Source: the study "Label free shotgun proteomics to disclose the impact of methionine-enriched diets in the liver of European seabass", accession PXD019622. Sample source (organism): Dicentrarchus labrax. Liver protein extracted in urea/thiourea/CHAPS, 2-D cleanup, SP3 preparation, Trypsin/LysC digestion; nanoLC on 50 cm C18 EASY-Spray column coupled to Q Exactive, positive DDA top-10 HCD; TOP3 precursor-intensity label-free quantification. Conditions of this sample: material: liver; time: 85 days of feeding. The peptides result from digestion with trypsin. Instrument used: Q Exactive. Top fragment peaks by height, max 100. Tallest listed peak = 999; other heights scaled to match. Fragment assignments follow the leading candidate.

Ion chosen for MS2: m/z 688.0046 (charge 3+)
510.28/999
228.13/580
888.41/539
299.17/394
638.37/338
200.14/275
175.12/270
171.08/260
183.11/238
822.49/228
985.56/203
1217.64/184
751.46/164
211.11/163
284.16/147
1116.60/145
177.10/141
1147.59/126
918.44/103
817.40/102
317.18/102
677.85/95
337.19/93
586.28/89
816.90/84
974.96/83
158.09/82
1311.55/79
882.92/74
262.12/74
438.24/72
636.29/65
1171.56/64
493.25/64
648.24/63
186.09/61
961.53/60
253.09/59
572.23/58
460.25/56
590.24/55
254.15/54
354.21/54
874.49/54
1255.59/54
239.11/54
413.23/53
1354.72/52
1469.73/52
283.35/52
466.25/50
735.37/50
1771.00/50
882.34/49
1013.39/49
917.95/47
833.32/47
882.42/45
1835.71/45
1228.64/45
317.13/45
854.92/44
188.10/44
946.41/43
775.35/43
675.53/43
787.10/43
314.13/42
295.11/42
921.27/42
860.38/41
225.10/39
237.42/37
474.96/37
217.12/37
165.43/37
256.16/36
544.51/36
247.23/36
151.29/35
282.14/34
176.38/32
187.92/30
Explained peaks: 510.28 is y4, 228.13 is b2, 299.17 is b3, 638.37 is y5, 200.14 is a2, 175.12 is y1, 822.49 is y7, 985.56 is y8, 1217.64 is y10, 751.46 is y6, 211.11 is b2-NH3, 1116.60 is y9, 817.40 is y13++ isotope, 677.85 is y11++, 816.90 is y13++, 974.96 is y16++, 158.09 is y1-NH3, 1311.55 is b11, 882.92 is y14++ isotope, 493.25 is y4-NH3, 186.09 is int. NA, 253.09 is int. DH, 239.11 is int. HT, 413.23 is y3, 1469.73 is y12, 735.37 is y12++, 882.42 is y14++, 317.13 is int. NAM, 946.41 is b8, 295.11 is int. MY, 225.10 is int. DH-CO, 282.14 is b3-NH3
Sequence: LNAMYDHTMYALKPTHR
ID confidence: firm, 99%
Mods: none
Calculated monoisotopic mass: 2060.9924 Da
Share of listed intensity explained: 58%
Bond coverage: 15 of 16
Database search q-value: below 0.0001
Source protein: Flavin-containing monooxygenase (LOC127350568, A0A8C4DID8)
Residues: 261-277
Organism: Dicentrarchus labrax
Stretches of unproven order: T15-H16